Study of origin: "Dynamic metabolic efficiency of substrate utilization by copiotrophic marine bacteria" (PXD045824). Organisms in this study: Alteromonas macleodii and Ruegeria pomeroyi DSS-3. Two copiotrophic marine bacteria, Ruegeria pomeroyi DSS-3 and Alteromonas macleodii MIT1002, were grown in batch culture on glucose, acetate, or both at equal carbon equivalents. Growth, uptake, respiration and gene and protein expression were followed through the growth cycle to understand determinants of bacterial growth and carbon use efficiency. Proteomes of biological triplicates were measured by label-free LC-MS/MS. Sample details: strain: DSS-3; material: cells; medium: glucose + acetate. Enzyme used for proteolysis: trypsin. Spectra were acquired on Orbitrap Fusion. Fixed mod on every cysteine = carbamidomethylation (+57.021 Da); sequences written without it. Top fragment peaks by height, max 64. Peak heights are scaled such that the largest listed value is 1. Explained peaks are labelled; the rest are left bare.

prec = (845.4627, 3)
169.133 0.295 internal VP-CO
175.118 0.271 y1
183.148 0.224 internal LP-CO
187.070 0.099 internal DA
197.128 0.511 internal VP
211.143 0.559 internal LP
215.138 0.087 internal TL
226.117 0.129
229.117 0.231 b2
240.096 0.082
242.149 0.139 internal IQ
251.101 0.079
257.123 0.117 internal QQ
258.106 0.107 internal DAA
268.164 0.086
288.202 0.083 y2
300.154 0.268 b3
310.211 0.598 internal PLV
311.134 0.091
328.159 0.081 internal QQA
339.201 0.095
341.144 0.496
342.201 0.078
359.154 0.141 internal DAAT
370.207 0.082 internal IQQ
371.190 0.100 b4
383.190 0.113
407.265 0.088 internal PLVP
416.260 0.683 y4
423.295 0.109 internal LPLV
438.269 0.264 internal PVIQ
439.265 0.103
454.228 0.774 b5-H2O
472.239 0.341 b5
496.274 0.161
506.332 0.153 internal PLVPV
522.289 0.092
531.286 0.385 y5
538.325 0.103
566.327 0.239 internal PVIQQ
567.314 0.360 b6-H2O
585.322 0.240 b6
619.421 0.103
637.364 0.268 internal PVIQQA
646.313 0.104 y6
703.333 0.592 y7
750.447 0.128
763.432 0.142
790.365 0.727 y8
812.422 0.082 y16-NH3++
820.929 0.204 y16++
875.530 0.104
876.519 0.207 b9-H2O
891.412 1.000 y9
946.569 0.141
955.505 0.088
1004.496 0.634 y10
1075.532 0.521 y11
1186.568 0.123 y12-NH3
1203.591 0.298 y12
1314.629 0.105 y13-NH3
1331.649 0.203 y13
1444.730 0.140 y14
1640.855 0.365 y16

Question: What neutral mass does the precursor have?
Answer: The value is 2533.366 Da, the product of (m/z − 1.00728) and 3.

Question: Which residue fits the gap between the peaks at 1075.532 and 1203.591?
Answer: They sit 128.059 apart, and that matches glutamine (Q) (residue mass 128.059).

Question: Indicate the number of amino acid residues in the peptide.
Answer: 25 residues.

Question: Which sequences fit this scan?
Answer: IDAATLPLVPVIQQALTSGDDGALR (0.99)